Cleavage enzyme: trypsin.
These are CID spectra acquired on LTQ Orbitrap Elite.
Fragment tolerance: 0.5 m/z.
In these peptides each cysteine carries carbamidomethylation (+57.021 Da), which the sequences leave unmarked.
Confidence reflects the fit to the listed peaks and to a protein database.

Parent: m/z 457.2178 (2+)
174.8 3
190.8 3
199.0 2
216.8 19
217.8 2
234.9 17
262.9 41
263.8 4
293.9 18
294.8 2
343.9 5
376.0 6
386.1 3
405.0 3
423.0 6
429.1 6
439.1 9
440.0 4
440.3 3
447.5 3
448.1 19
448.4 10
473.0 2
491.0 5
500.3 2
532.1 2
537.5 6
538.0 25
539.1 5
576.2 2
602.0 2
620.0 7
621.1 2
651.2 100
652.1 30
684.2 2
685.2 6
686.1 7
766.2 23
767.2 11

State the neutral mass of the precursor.
Result 912.421 Da; calc: (m/z − 1.00728) × 2.

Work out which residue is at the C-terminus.
That is lysine (K).

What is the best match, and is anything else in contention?
FDLDEFK
Reliability: 0.99
Other candidates: -

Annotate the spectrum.
| m/z | ion |
|---|---|
| 293.9 | y2 +FK |
| 423.0 | y3 +E |
| 538.0 | y4 +D |
| 651.2 | y5 +L |
| 766.2 | y6 +D |
| 262.9 | b2 +FD |
| 376.0 | b3 +L |
| 491.0 | b4 +D |
| 620.0 | b5 +E |
| 405.0 | y3-18 |
| 473.0 | b4-18 |
| 234.9 | a2 |
| 448.1 | precursor-18^2 |
| 539.1 | y4+i |
| 621.1 | b5+i |
| 652.1 | y5+i |

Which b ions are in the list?
b2, b3, b4 and b5.

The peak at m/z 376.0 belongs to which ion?
Assignment for m/z 376.0: b3, i.e. the first 3 residues (FDL), charge 1+.

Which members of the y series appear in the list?
y2, y3, y4, y5 and y6.